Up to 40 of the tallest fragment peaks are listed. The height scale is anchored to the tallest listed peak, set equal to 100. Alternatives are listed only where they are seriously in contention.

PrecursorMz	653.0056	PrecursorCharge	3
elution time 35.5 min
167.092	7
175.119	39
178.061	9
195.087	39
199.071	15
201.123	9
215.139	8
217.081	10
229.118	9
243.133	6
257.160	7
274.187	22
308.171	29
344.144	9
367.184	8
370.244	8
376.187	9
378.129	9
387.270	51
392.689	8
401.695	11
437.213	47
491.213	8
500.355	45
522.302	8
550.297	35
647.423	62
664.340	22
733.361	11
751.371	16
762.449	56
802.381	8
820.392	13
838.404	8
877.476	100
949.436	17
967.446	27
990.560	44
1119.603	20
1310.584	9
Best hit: GHIEINSSELDDFILVR
Probability: 0.99
PTMs: none
Molecular formula: C86H137N23O29
Calculated mass: 1955.9953 Da
Precursor mass error: -0.1 ppm
Cleavages seen: 15 of 16
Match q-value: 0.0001
Precursor neutral mass: 1955.995 Da
Order not shown by the fragments: G1-H2
Peak identities: 167.092 a_2, 175.119 y_1, 195.087 b_2, 199.071 internal SE-H2O, 201.123 internal LD-CO, 215.139 internal IE-CO, 217.081 internal SE, 229.118 internal LD, 243.133 internal IE, 257.160 y_2-NH3, 274.187 y_2, 308.171 b_3, 344.144 internal LDD, 367.184 b_7-H2O²⁺, 370.244 y_3-NH3, 376.187 b_7²⁺, 378.129 internal DDF, 387.270 y_3, 437.213 b_4, 491.213 internal LDDF, 500.355 y_4, 522.302 a_5, 550.297 b_5, 647.423 y_5, 664.340 b_6, 733.361 b_7-H2O, 751.371 b_7, 762.449 y_6, 820.392 b_8-H2O, 838.404 b_8, 877.476 y_7, 949.436 b_9-H2O, 967.446 b_9, 990.560 y_8, 1119.603 y_9, 1310.584 b_12

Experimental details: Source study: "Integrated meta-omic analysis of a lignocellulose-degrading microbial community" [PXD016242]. Sample details: organism: SEM1b microbial consortium (Ruminiclostridium thermocellum, Coprothermobacter proteolyticus, Methanothermobacter thermautotrophicus and others); material: cells from culture; medium: spruce cellulose medium; time: 18 h. Protease used: trypsin. MS instrument: Q Exactive | fragmentation: HCD.